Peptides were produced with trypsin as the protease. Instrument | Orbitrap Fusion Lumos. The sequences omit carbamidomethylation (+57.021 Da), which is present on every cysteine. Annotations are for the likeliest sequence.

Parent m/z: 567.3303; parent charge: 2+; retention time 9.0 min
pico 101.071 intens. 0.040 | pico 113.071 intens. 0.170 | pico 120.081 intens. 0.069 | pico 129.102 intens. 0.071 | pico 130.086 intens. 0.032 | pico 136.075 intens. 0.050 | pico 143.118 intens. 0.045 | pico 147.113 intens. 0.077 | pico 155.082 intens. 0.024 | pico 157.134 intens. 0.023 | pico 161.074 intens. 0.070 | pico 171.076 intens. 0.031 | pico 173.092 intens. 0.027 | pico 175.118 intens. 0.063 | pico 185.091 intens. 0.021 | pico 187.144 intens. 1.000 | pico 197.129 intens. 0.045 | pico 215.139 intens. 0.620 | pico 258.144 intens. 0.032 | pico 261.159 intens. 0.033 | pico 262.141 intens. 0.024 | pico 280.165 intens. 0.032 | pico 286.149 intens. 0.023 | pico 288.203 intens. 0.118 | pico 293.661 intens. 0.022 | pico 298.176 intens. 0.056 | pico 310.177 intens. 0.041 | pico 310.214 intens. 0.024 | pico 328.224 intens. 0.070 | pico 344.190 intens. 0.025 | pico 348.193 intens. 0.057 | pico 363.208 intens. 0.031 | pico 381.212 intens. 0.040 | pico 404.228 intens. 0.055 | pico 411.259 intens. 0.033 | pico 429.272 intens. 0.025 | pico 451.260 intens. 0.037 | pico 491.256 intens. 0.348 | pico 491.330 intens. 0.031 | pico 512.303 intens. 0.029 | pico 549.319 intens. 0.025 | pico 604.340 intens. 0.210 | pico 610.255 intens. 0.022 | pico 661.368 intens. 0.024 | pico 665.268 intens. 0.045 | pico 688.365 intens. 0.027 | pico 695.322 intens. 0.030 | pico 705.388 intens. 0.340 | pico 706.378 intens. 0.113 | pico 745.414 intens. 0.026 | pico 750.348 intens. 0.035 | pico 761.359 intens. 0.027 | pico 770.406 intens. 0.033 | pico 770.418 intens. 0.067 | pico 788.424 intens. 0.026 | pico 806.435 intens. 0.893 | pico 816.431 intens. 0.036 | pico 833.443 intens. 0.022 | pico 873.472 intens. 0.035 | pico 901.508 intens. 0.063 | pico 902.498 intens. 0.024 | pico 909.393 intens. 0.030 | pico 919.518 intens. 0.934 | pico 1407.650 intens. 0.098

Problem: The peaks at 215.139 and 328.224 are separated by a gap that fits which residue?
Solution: The match is leucine or isoleucine (L/I): gap 113.085, residue mass 113.084.

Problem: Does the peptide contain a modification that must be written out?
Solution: None.

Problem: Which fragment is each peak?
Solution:
175.118,y1 +R
404.228,y3 +TQ
491.256,y4 +S
604.340,y5 +I
705.388,y6 +T
806.435,y7 +T
919.518,y8 +L
215.139,b2 +TL
328.224,b3 +L
429.272,b4 +T
286.149,y2-NH3
688.365,y6-NH3
344.190,y6-H2O²⁺
788.424,y7-H2O
901.508,y8-H2O
902.498,y8-NH3
451.260,y8-H2O²⁺
197.129,b2-H2O
310.214,b3-H2O
411.259,b4-H2O
512.303,b5-H2O
187.144,a2
101.071,Imm-Q

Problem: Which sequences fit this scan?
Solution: {"TLLTTISTQR": "99%"}